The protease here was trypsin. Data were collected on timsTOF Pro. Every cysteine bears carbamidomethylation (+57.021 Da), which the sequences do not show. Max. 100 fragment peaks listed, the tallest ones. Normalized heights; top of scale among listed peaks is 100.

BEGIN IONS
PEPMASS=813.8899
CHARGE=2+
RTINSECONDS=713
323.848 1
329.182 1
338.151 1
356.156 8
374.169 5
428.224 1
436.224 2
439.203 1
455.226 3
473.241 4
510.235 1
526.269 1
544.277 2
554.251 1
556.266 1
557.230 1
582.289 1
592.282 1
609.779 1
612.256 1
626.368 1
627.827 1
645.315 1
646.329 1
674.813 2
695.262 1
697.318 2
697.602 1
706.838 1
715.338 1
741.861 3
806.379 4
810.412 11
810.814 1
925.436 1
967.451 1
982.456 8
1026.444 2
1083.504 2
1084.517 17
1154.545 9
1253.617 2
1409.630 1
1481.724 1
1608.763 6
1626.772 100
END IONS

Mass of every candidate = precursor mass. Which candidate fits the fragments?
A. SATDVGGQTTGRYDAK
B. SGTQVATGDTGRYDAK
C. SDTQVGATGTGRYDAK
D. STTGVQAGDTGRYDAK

SGTQVATGDTGRYDAK, option B. b and y ions matched in the spectrum: 2 for A, 12 for B, 2 for C and 5 for D.

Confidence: confident, 99%
Annotation: TQV internal (329.182), b4-H2O+ (356.156), b4+ (374.169), b5-H2O+ (455.226), b5+ (473.241), b6-H2O+ (526.269), b6+ (544.277), b7+ (645.315), y14++ (741.861), y7+ (810.412), y8+ (925.436), y9+ (982.456), y10+ (1083.504), y11+ (1154.545), y12+ (1253.617), b14+ (1409.630), p+ (1626.772)